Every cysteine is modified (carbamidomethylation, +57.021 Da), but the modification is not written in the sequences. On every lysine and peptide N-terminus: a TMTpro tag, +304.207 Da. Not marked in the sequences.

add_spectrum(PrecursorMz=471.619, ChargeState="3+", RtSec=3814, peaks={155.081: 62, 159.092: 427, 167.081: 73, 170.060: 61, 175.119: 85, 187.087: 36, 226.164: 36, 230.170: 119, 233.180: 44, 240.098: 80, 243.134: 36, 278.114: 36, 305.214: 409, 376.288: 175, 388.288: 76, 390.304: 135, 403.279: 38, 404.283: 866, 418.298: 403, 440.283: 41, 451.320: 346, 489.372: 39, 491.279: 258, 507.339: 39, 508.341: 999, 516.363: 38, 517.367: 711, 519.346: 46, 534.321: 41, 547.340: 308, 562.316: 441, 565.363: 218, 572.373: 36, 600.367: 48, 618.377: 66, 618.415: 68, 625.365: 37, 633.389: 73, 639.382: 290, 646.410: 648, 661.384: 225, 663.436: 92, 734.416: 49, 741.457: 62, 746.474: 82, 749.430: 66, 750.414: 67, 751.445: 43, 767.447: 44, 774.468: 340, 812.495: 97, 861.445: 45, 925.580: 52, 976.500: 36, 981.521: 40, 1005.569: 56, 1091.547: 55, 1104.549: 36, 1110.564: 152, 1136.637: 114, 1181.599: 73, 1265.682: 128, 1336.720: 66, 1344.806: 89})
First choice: VIEQMGK
Match confidence: firm
PTMs: only the fixed ones | Molecular formula: C50[13C]14H111N11[15N]4O17S | Calculated monoisotopic mass: 1411.8354 Da | Matched intensity: 52% | Cleavages seen: 6 of 6 | Order not shown by the fragments: none
Assigned peaks: 451.32: y(1), 226.16: y(1)++, 508.34: y(2), 639.38: y(3), 767.45: y(4), 404.28: b(1), 517.37: b(2), 646.41: b(3), 774.47: b(4), 749.43: y(4)-H2O, 750.41: y(4)-NH3, 376.29: a(1), 489.37: a(2), 618.42: a(3), 746.47: a(4), 243.13: internal-IE, 305.21: intact tag

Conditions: organism=Rattus norvegicus. Conditions of this sample: material: hippocampus; time: young adult (8 weeks old at start); tmt mix: ethanol gavage and water gavage rats; fraction: 7. The sample was digested using trypsin. Run on Q Exactive HF.